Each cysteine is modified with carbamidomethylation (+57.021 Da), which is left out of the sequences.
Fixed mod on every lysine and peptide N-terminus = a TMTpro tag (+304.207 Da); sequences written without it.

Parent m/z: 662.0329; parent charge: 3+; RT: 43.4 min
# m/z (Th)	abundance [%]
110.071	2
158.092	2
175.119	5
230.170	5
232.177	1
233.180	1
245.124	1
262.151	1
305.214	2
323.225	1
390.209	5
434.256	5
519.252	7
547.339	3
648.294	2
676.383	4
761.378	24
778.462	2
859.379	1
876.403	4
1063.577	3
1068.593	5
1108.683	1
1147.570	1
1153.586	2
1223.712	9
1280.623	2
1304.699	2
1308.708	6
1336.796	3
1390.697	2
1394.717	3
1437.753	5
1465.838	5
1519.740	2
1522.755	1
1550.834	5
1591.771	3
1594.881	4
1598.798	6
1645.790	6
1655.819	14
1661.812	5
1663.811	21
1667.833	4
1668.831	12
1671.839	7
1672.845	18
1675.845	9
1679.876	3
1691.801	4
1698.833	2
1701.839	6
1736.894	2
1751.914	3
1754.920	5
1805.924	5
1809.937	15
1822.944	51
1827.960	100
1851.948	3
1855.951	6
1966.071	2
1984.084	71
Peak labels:
ion	m/z
y_1-NH3	158.09
y_1	175.12
y_2-NH3	245.12
y_2	262.15
tag ion	305.21
y_3	390.21
b_1	434.26
y_4	519.25
b_2	547.34
y_5	648.29
b_3	676.38
y_6	761.38
y_7-NH3	859.38
y_7	876.40
b_4	1108.68
b_5	1223.71
y_8	1308.71
b_6	1336.80
y_9	1437.75
b_7	1465.84
y_10	1550.83
b_8	1594.88
precursor	1984.08
Top candidate: EIEKDLEEQSR (99%)
Modified residues: only the fixed ones
Molecular formula: C72[13C]14H144N18[15N]4O30
Calculated mass: 1983.0770 Da
Precursor mass error: -0.1 ppm
Intensity explained: 34%
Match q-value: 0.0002
Source protein: Adaptor protein, phosphotyrosine interacting with PH domain and leucine zipper 1 (Appl1, A0ABK0M7T7)
Location: 670-680
Taxon: Rattus norvegicus
Stretches of unproven order: none

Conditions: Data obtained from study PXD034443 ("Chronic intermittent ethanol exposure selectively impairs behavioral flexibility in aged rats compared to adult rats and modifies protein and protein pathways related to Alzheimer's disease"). Organism(s): Rattus norvegicus. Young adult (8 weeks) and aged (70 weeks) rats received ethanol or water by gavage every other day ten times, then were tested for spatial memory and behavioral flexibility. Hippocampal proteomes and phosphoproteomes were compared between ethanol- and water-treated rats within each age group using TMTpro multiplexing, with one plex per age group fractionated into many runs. Recorded for this sample: material: hippocampus; time: young adult (8 weeks old at start); tmt mix: ethanol gavage and water gavage rats; fraction: 14. Protein digestion was performed with trypsin. Spectra were acquired on Q Exactive HF.